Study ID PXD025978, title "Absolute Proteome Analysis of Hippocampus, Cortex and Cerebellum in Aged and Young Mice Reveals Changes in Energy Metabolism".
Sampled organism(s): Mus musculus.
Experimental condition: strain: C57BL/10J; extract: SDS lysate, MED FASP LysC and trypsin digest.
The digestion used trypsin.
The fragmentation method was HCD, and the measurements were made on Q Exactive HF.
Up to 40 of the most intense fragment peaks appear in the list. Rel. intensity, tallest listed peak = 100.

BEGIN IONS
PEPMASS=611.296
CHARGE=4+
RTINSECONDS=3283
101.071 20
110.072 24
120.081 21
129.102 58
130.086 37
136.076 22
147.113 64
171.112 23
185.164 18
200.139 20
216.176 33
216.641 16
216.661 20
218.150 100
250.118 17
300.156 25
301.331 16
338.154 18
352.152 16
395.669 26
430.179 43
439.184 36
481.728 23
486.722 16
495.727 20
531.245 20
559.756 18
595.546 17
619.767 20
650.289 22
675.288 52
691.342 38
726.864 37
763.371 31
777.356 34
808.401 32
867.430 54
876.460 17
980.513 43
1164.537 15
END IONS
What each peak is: 147.113 -> y1 | 218.150 -> y2 | 867.430 -> y7 | 980.513 -> y8 | 691.342 -> y12++ | 726.864 -> y13++ | 352.152 -> b5++ | 395.669 -> b6++ | 439.184 -> b7++ | 495.727 -> b8++ | 531.245 -> b9++ | 559.756 -> b10++ | 675.288 -> b12++ | 129.102 -> y1-H2O | 130.086 -> y1-NH3 | 200.139 -> y2-H2O | 430.179 -> b7-H2O++ | 486.722 -> b8-H2O++ | 101.071 -> immonium Q | 110.072 -> immonium H | 120.081 -> immonium F | 136.076 -> immonium Y
Leading candidate: M(ox)FDRHSSLAGCQIINYRTDAK
Probability correct: 99%
Mods: oxidation on M1; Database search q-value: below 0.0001